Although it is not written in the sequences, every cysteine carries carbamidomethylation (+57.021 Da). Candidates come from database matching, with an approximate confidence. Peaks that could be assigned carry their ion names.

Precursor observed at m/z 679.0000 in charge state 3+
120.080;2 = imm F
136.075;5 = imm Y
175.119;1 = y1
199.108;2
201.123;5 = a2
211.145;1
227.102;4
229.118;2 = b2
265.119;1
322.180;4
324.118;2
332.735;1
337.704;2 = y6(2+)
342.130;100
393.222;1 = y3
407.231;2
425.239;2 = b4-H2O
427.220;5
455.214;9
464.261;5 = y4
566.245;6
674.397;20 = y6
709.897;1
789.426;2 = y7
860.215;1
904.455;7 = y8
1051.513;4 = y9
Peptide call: EVLTYYSQFDDPIAAFR
P(correct): 0.99
Mods: none
Cleavages seen: 8 of 16
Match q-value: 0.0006

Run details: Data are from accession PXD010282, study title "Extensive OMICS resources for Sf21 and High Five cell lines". The study's record names Spodoptera frugiperda and Trichoplusia ni. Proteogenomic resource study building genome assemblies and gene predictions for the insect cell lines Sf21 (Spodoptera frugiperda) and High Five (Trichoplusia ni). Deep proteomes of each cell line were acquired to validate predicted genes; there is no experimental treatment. Protease for the digest: trypsin. Peaks come from MaxQuant's processed lists, in which most multiply charged fragments are given as 1+.